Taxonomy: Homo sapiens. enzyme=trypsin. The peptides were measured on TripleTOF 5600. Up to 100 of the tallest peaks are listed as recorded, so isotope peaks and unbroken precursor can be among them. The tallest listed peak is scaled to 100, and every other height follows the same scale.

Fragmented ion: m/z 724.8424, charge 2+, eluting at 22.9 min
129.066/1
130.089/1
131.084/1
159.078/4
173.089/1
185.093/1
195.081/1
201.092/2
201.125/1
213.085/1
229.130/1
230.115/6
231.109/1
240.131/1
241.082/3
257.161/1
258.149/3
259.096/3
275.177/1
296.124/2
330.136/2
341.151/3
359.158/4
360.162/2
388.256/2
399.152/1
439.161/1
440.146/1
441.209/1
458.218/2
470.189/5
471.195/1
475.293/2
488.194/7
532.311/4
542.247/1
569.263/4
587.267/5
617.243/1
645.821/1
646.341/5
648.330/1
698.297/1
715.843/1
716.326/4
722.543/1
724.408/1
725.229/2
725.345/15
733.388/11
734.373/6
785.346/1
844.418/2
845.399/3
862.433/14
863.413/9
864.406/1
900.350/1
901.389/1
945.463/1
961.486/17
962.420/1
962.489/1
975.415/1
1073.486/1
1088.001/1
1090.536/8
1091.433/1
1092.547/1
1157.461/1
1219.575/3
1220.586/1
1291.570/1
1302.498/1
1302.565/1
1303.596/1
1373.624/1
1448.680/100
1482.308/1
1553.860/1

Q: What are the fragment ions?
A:
y2 +QK: 275.177
y3 +L: 388.256
y4 +S: 475.293
y5 +G: 532.311
y6 +N: 646.341
y7 +S: 733.388
y8 +E: 862.433
y9 +V: 961.486
y10 +E: 1090.536
y11 +E: 1219.575
y12++ +A: 645.821
b2 +TG: 159.078
b3 +A: 230.115
b4 +E: 359.158
b5 +E: 488.194
b6 +V: 587.267
b13: 1302.565
y1-NH3: 130.089
y2-H2O: 257.161
y2-NH3: 258.149
y8-H2O: 844.418
y8-NH3: 845.399
b4-H2O: 341.151
b5-H2O: 470.189
b6-H2O: 569.263
b7-H2O: 698.297
b8-H2O: 785.346
b9-NH3: 900.350
a2: 131.084
parent-H2O++: 715.843
parent-NH3++: 716.326
int GA: 129.066
int SL: 201.125
b5-H2O 13C: 471.195
y9 13C: 962.489
y11 13C: 1220.586

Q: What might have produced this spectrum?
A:
1. TGAEEVESNGSLQK, 99%

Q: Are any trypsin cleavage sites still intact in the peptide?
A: None were missed.

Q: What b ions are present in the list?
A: b2, b3, b4, b5, b6 and b13.

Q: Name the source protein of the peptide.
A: Calpain-2 catalytic subunit (CAPN2, P17655), residues 267 to 280.